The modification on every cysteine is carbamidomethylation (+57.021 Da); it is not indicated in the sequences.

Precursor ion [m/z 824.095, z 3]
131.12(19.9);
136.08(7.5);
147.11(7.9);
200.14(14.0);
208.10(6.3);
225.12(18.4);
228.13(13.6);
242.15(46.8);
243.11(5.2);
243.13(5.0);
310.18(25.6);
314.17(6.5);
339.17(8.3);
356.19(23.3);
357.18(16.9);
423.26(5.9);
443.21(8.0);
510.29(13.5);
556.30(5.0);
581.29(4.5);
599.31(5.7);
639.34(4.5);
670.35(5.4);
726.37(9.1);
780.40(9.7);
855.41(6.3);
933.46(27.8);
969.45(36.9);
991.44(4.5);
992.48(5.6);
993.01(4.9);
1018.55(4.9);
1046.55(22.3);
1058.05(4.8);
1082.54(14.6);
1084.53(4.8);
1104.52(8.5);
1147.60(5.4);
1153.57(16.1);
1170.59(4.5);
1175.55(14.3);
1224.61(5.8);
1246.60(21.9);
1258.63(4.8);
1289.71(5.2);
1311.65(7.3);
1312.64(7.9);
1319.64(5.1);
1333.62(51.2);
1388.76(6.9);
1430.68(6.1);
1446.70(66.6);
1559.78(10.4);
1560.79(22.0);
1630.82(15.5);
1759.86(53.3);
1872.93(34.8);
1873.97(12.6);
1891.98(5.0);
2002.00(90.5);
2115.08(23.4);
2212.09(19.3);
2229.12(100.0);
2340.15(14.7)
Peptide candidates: no confident match

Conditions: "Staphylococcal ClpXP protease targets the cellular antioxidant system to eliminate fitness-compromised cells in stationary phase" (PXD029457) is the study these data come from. organism=Staphylococcus aureus. Digested with trypsin. Spectra from Orbitrap Fusion Lumos.